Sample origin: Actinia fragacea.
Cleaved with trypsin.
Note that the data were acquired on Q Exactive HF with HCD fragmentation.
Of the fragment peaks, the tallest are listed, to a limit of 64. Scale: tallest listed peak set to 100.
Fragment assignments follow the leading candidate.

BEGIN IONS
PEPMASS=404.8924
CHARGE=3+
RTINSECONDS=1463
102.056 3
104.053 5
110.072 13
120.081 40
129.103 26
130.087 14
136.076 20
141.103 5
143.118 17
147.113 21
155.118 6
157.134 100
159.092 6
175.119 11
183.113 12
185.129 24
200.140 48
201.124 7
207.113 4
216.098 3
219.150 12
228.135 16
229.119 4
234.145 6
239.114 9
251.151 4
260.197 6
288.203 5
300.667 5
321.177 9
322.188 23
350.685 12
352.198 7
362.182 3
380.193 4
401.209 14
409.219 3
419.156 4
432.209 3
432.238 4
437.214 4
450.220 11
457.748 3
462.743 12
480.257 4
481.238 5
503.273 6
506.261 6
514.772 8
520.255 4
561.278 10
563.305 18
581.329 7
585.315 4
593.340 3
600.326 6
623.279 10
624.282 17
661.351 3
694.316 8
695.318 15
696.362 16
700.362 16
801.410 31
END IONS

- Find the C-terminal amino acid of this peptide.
  Lysine, written K.

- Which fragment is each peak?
  * 102.056 = imm. E
* 110.072 = imm. H
* 129.103 = y1-H2O+
* 130.087 = y1-NH3+
* 147.113 = y1+
* 157.134 = a2+
* 185.129 = b2+
* 200.140 = int. LN-CO
* 228.135 = int. LN
* 234.145 = y2+
* 239.114 = int. TH
* 251.151 = int. HL
* 321.177 = y3+
* 350.685 = y6++
* 352.198 = int. ITH
* 362.182 = int. HLE-H2O
* 380.193 = int. HLE
* 401.209 = y7++
* 432.209 = y4-H2O+
* 450.220 = y4+
* 457.748 = y8++
* 481.238 = int. THLE
* 506.261 = y9-NH3++
* 514.772 = y9++
* 563.305 = y5+
* 700.362 = y6+
* 801.410 = y7+

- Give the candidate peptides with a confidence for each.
  ALNITHLESSK
Match confidence: high, 99%

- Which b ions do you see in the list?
  b2.

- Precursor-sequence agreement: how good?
  Taking 404.8909 as the calculated m/z, the error equals +3.6 ppm.